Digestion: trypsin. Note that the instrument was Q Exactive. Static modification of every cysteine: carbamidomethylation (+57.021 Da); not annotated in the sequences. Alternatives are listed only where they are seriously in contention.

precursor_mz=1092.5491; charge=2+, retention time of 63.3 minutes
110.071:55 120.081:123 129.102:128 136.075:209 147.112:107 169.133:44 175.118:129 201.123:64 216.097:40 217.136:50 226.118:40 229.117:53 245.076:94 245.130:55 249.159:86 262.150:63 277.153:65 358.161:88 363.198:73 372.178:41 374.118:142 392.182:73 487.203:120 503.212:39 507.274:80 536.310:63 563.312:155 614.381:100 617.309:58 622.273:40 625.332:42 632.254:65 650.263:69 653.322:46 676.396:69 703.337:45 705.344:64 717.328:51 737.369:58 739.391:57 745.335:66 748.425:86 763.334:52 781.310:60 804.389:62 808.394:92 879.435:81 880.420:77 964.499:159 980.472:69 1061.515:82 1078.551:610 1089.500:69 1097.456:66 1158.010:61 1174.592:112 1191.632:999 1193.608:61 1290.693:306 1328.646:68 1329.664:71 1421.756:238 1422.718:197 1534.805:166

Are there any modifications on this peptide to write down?
None to report.

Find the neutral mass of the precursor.
Subtract 1.00728 from the m/z and multiply the result by 2: 2183.084 Da.

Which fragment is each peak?
y1 = 175.118; y2 = 262.150; y3 = 363.198; y5 = 563.312; y6 = 676.396; y9 = 964.499; y10 = 1078.551; y11 = 1191.632; y12 = 1290.693; y13 = 1421.756; y14 = 1534.805; b2 = 277.153; b3 = 392.182; b5 = 650.263; y10-NH3 = 1061.515; y11-NH3 = 1174.592; b4-H2O = 503.212; b5-H2O = 632.254; b6-H2O = 745.335; a2 = 249.159; a5 = 622.273; int SI = 201.123; int LM-CO = 217.136; int LD = 229.117; int DE = 245.076; int LM = 245.130; int LDE = 358.161; int EEL = 372.178; int DEE = 374.118; int LDEE = 487.203; immonium Y = 136.075

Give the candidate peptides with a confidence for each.
YLDEELMVLNSNSISLTSR (0.99)